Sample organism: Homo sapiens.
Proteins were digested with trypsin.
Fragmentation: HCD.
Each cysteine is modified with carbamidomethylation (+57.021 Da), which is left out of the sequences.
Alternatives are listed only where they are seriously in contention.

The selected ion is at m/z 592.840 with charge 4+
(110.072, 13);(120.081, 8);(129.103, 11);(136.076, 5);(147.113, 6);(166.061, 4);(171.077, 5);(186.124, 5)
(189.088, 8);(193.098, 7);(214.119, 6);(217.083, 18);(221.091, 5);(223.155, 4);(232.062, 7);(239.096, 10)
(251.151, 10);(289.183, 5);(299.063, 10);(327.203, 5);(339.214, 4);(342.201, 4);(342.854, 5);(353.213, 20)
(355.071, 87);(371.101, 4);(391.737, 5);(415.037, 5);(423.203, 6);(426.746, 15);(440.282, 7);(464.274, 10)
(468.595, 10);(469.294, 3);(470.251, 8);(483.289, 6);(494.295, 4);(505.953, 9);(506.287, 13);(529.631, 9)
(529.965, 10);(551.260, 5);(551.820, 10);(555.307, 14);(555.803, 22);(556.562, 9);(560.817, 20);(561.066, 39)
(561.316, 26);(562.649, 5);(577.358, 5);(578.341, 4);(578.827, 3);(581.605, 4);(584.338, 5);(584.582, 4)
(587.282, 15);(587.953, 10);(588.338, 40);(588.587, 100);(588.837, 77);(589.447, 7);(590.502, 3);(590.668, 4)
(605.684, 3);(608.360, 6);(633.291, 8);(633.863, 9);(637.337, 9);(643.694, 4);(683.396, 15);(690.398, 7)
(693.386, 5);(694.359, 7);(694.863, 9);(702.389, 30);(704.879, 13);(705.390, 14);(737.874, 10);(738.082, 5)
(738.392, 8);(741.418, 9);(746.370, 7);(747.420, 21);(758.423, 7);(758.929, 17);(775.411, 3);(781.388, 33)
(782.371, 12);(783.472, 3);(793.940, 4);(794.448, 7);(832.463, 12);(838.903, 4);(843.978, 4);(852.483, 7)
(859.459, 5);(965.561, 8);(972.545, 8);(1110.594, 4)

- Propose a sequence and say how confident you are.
  RHGILQFLHIYHAVKDRHK
Match confidence: 99%

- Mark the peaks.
  H immonium = 110.072, F immonium = 120.081, y1-H2O = 129.103, Y immonium = 136.076, y1 = 147.113, b5++ = 289.183, y5++ = 342.201, b6++ = 353.213, y6++ = 391.737, b7++ = 426.746, b4 = 464.274, y11+++ = 468.595, b8++ = 483.289, b12+++ = 505.953, y12+++ = 506.287, b13+++ = 529.631, b13+++ iso1 = 529.965, b9++ = 551.820, y4 = 555.307, b14+++ = 562.649, b5 = 577.358, p-H2O++++ = 588.338, p-NH3++++ = 588.587, p-NH3++++ iso1 = 588.837, b10++ = 608.360, y10++ = 633.863, b16+++ = 643.694, y5 = 683.396, y11-H2O++ = 693.386, y11++ = 702.389, y18+++ = 738.082, b18+++ = 741.418, b12++ = 758.423, y12++ = 758.929, b13++ = 793.940, b13++ iso1 = 794.448, y13++ = 832.463, b7 = 852.483, b8 = 965.561, y8-H2O = 972.545

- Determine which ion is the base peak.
  m/z 588.587 is labelled p-NH3++++, which refers to the whole peptide after loss of ammonia.

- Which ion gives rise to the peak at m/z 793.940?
  Assignment for m/z 793.940: b13++, i.e. the first 13 residues (RHGILQFLHIYHA), charge 2+.

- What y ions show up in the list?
  y1, y4, y5, y6, y10, y11, y12, y13 and y18.

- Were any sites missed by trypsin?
  The sequence shows 3: after R1, K15 and R17.